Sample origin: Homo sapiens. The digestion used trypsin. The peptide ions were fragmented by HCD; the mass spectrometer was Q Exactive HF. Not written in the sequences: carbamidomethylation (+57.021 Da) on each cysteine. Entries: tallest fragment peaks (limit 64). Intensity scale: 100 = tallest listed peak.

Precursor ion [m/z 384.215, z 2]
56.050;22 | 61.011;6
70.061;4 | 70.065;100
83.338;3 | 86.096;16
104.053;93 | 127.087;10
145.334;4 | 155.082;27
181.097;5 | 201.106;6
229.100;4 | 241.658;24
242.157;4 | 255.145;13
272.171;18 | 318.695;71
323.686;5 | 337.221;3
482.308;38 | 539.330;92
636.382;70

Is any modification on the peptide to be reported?
No, nothing to report.

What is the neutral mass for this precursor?
Evaluating 2 × (m/z − 1.00728) gives 766.415 Da.

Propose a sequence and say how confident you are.
MPGPLPR (very high, 98%)

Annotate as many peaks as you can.
272.17 [y2 +PR] | 482.31 [y4 +PL] | 241.66 [y4²⁺] | 539.33 [y5 +G] | 636.38 [y6 +P] | 318.70 [y6²⁺] | 229.10 [b2 +MP] | 255.15 [y2-NH3] | 201.11 [a2] | 127.09 [PG-CO internal] | 155.08 [PG internal] | 70.07 [immonium P] | 86.10 [immonium L/I] | 104.05 [immonium M]

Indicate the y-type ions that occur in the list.
y2, y4, y5 and y6.

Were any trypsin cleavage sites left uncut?
Missed sites: 0.